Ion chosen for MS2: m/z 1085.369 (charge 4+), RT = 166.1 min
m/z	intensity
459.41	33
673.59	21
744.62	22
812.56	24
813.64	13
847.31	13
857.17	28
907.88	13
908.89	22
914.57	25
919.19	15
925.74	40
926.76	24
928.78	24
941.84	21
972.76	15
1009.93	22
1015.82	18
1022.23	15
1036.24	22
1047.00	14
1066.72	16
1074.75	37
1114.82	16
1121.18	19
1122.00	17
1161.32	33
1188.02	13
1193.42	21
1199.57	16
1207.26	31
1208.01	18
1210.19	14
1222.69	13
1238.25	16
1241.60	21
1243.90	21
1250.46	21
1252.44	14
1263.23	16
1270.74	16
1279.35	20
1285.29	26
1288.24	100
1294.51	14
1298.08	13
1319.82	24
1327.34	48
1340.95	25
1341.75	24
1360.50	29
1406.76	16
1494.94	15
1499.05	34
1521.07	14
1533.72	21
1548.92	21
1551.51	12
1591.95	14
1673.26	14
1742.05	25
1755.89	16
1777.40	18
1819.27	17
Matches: {"ITNIQEILPVLEQVVQQGKPLLLIAEDVEGEALATLVVNK at M+1": "50%", "ITNIQEILPVLEQ[+0.9840]VVQQGKPLLLIAEDVEGEALATLVVNK": "15%", "ITNIQEILPVLEQVVQ[+0.9840]QGKPLLLIAEDVEGEALATLVVNK": "5%", "ITNIQEILPVLEQVVQQ[+0.9840]GKPLLLIAEDVEGEALATLVVNK": "5%", "anything else": "25%"}
Neutral mass: 4337.447 Da (M+1 peak)
Fragment assignments, assuming the first: y4+ = 459.41; y6+ = 673.59; y7+ = 744.62; b7+ = 812.56; b7+ M+1 = 813.64; b8+ = 925.74; b8+ M+1 = 926.76; y9+ = 928.78; y11+ = 1114.82; y23-H2O++ = 1188.02; y12+ = 1243.90; b24++ = 1340.95

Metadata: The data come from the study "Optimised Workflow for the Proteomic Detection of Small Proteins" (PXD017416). The specimen is from Bacillus subtilis subsp. subtilis str. 168. Sample details: strain: 168 trp+; material: cells; extract: Lys-C digest; method: LTQ Orbitrap Elite, CID. The spectra were recorded with CID fragmentation. MS2 resolution: low (0.5 m/z tolerance).